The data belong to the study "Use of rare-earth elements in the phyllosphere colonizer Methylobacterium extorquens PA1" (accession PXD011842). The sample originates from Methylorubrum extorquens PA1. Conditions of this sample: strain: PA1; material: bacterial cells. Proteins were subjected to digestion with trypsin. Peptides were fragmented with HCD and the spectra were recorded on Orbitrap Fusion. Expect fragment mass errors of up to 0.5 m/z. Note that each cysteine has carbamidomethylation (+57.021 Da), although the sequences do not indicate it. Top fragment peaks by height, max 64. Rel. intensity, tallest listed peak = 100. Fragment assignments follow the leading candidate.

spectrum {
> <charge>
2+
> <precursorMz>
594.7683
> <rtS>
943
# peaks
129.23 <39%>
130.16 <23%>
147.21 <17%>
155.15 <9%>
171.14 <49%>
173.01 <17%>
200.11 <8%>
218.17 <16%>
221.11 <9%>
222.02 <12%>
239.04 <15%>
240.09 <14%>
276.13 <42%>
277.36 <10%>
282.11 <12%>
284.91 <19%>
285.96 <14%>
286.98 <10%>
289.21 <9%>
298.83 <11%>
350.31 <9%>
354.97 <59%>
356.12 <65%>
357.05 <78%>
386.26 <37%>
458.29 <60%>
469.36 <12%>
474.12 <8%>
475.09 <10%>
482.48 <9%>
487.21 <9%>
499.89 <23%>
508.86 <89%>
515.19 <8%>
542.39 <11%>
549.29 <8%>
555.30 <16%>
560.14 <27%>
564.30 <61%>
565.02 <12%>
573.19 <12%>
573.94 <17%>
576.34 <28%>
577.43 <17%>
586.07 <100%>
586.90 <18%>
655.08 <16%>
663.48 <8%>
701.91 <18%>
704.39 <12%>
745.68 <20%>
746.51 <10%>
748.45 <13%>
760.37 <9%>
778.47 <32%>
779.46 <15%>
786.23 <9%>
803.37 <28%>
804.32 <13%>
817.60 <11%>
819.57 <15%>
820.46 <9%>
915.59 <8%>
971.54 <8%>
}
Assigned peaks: 147.21 y1+, 218.17 y2+, 289.21 y3+, 386.26 y4+, 549.29 y5+, 663.48 y6+, 778.47 y7+, 915.59 y8+, 458.29 y8++, 508.86 y9++, 173.01 b1+, 803.37 b6+, 971.54 b8+, 129.23 y1-H2O+, 586.07 prec-H2O++, 779.46 y7+ iso1, 804.32 b6+ iso1
Interpretation: [Carbamyl]-ETHDNYPAAK (low)